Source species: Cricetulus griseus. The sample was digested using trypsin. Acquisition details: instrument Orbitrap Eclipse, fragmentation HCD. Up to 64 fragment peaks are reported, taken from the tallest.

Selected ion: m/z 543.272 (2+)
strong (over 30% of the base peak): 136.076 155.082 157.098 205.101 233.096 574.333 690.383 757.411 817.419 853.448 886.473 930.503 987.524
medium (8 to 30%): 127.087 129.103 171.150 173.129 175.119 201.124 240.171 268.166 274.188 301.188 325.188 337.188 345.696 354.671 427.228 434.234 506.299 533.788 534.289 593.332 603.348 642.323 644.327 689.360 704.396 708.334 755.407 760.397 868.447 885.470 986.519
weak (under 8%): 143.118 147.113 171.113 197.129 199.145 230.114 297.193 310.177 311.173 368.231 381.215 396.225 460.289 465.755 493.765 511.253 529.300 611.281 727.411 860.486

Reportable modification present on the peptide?
No, none to report.

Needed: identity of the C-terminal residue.
K (lysine).

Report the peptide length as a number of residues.
Peptide length = 9 residues.

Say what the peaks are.
- y(1) +K, 147.113
- y(2) +Y, 310.177
- y(4) +PV, 506.299
- y(5) +S, 593.332
- y(6) +P, 690.383
- y(6)^2+, 345.696
- y(7) +Y, 853.448
- y(7)^2+, 427.228
- b(2) +TM, 233.096
- y(1)-H2O, 129.103
- a(2), 205.101
- PSPV internal, 381.215
- immonium Y, 136.076

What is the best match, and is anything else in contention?
TMYPSPVYK
Confidence: 0.99
Probable second peptide in the scan: VTQLDLDGPK (2+), giving b(2) 201.124, y(3) 301.188, y(5) 529.300, y(6) 644.327, y(7) 757.411, y(8) 885.470, y(9) 986.519